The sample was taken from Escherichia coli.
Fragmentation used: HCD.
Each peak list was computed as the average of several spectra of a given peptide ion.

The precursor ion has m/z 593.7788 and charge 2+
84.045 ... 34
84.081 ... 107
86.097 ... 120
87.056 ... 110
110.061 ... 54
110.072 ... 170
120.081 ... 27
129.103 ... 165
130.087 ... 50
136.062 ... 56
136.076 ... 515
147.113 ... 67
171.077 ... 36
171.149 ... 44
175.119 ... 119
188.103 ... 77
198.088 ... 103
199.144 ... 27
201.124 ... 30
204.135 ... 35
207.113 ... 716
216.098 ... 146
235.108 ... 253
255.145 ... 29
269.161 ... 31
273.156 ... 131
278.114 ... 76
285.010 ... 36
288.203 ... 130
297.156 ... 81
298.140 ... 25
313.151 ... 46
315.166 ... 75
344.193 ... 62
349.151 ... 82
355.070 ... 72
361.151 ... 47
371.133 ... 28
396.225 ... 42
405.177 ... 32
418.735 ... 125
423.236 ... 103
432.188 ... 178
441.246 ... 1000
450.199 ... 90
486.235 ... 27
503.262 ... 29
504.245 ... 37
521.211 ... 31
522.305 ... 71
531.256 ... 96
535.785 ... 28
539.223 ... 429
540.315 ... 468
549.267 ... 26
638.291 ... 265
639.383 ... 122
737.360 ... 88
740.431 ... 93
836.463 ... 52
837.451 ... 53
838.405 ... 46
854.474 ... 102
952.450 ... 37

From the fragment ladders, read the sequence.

Neutral mass 1185.543 Da (precursor m/z 593.7788, 2+).

The y series goes from the C-terminus, and its starting value is water plus a proton (19.018):
y1 147.113: +128.095 = K
y2 204.135: +57.022 = G
y3 371.133: +166.998 = S(+79.97)
y5 539.223: +168.090 = tentatively A + P, order unknown
y6 638.291: +99.068 = V
y7 737.360: +99.069 = V
y8 838.405: +101.045 = T
y9 952.450: +114.045 = N
The whole peptide (MH+) lies 234.10 above the last y ion, matching tentatively A + Y, or F + S, or H + P, order unknown

b ions: N-terminus first, starting mass one proton (1.007):
b2 235.108: +234.101 = tentatively A + Y, or F + S, or H + P, order unknown
b3 349.151: +114.043 = N
b4 450.199: +101.048 = T
b5 549.267: +99.068 = V

Combined: [234.101 Da]NTVV[168.090 Da]S[Phospho]GK. These steps give only the mass of each gap.

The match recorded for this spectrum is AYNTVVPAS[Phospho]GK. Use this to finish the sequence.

234.101 = AY (calculated 234.100)
168.090 = PA (calculated 168.090)
The whole peptide comes to 1185.543 Da, against 1185.543 measured.

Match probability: 99%
Marked peaks: K-17 immonium 84.08 | N immonium 87.06 | y1-18 129.10 | y1-17 130.09 | Y immonium 136.08 | y1 147.11 | int(VV-28) 171.15 | int(NT-28) 188.10 | int(NT-18) 198.09 | int(VV) 199.14 | int(TV) 201.12 | y2 204.14 | a2 207.11 | int(NT) 216.10 | b2 235.11 | y3-98 273.16 | int(YN) 278.11 | int(NTV-18) 297.16 | int(NTV) 315.17 | y4-98 344.19 | b3 349.15 | y3 371.13 | b4-18 432.19 | y5-98 441.25 | b4 450.20 | y5-18 521.21 | b5-18 531.26 | y5 539.22 | y6-98 540.32 | b5 549.27 | y6 638.29 | y7-98 639.38 | y7 737.36 | y8-98 740.43 | y8 838.41 | y9-98 854.47 | y9 952.45